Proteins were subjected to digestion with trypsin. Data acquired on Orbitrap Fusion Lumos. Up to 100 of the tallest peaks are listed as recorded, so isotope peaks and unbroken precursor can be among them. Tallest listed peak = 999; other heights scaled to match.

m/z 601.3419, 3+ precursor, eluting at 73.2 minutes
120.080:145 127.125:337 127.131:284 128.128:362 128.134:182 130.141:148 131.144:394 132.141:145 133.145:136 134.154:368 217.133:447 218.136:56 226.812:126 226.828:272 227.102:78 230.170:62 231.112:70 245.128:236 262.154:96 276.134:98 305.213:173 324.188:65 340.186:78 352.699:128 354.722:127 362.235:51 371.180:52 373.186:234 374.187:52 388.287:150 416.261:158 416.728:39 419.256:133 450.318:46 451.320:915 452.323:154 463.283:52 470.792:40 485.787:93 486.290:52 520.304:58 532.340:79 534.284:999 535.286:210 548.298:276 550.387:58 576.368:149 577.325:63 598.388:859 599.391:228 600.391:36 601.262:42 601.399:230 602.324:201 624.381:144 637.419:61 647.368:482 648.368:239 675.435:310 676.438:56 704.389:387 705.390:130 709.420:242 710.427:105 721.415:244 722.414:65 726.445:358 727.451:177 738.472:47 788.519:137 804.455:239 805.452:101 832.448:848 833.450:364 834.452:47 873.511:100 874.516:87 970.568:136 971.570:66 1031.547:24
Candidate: [TMTpro]-GGDLGQPFQFK[TMTpro]
Est. probability: 99%
Mods: a TMTpro tag on the N-terminus and a TMTpro tag on K11; Monoisotopic mass: 1801.0020 Da; Precursor mass error: +1.1 ppm; Share of listed intensity explained: 75%; Backbone bonds with an ion: 10 of 10; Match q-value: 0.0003; Neutral mass: 1801.004 Da; Stretches of unproven order: none
Fragment matches:
120.08  imm F
127.13  reporter ion
127.13  reporter ion
128.13  reporter ion
128.13  reporter ion
130.14  reporter ion
131.14  reporter ion
132.14  reporter ion
133.15  reporter ion
134.15  reporter ion
217.13  int. PF-CO
218.14  int. PF-CO isotope
245.13  int. PF
276.13  int. FQ
305.21  intact tag
362.24  b1
373.19  int. QPF
374.19  int. QPF isotope
419.26  b2
451.32  y1
452.32  y1 isotope
485.79  y5^2+
486.29  y5^2+ isotope
534.28  b3
535.29  b3 isotope
598.39  y2
599.39  y2 isotope
600.39  y2 2nd isotope
647.37  b4
648.37  b4 isotope
704.39  b5
705.39  b5 isotope
709.42  y3-NH3
710.43  y3-NH3 isotope
726.45  y3
727.45  y3 isotope
804.46  a6
805.45  a6 isotope
832.45  b6
833.45  b6 isotope
834.45  b6 2nd isotope
873.51  y4
874.52  y4 isotope
970.57  y5
971.57  y5 isotope